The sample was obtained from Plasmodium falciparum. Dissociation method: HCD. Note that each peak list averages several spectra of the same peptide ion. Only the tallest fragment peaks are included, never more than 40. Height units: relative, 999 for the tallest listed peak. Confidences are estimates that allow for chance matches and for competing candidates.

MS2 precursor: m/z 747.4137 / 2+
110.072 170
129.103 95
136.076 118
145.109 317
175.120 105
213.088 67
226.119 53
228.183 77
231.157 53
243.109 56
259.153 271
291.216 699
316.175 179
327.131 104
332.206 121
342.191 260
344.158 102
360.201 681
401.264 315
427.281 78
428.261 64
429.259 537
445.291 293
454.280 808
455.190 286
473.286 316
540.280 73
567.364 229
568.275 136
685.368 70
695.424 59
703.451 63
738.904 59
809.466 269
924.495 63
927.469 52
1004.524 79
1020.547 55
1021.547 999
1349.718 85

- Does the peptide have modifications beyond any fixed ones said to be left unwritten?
  Yes, this peptide has an iTRAQ 4-plex tag on the N-terminus and an iTRAQ 4-plex tag on K10.

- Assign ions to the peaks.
  136.076 (imm(Y)), 145.109 (tag ion), 213.088 (int(PD)), 231.157 (a1), 243.109 (int(NQ)), 259.153 (b1), 291.216 (y1), 327.131 (int(PDN)), 332.206 (a2), 342.191 (b2-H2O), 360.201 (b2), 445.291 (a3), 454.280 (y2), 455.190 (int(PDNQ)), 473.286 (b3), 567.364 (y3), 568.275 (int(PDNQI)), 685.368 (b5), 695.424 (y4), 738.904 (p-NH3^2), 809.466 (y5), 924.495 (y6), 927.469 (b7), 1004.524 (y7-NH3), 1021.547 (y7)

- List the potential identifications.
  #1 (itraq4)-NTIPDNQIYK(itraq4) 0.99

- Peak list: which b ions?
  b1, b2, b3, b5 and b7.

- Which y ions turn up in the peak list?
  y1, y2, y3, y4, y5, y6 and y7.

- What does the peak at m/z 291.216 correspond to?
  The annotation at m/z 291.216 is y1, which stands for the last residue (K), charge 1+.